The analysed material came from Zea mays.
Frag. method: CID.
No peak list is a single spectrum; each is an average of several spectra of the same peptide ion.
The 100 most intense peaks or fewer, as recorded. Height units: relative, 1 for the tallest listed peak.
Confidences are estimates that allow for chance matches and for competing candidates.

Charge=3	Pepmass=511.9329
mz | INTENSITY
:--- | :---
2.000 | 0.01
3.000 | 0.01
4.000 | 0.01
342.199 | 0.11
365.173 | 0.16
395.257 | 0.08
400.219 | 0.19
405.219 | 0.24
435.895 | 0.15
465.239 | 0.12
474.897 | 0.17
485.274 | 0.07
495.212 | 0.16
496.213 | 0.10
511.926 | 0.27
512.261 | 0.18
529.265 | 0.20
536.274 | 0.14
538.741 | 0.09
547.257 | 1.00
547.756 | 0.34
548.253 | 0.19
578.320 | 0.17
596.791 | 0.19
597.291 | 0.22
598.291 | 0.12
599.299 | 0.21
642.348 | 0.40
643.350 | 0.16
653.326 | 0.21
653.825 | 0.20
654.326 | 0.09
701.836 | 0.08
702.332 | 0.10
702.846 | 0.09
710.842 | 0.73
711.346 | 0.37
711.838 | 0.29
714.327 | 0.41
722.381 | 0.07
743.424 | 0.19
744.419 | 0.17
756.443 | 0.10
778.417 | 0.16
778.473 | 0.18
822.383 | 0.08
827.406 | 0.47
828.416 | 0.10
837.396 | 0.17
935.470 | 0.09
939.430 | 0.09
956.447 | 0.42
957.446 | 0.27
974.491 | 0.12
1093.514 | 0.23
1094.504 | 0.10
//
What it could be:
  IDLVHELDGHVMR [99%]
Elemental formula: C66H108N20O20S
Monoisotopic mass: 1532.7769 Da
Residues whose order the peaks leave open: G9-H10, V11-R13
Peak assignments: 405.219 = y3 | 599.299 = y5 | 714.327 = y6 | 827.406 = y7 | 956.447 = y8 | 1093.514 = y9 | 547.257 = y9^2 | 596.791 = y10^2 | 653.326 = y11^2 | 435.895 = y11^3 | 710.842 = y12^2 | 342.199 = b3 | 578.320 = b5 | 935.470 = b8 | 939.430 = y8-NH3 | 538.741 = y9-NH3^2 | 701.836 = y12-H2O^2 | 702.332 = y12-NH3^2 | 974.491 = b9-H2O | 511.926 = precursor^3 | 465.239 = internal DLVH | 495.212 = internal HELD | 496.213 = internal HELD+i | 512.261 = precursor^3+i | 547.756 = y9^2+i | 548.253 = y9^2+2i | 597.291 = y10^2+i | 653.825 = y11^2+i | 654.326 = y11^2+2i | 702.846 = y12-NH3^2+i | 711.346 = y12^2+i | 711.838 = y12^2+2i | 828.416 = y7+i | 957.446 = y8+i | 1094.504 = y9+i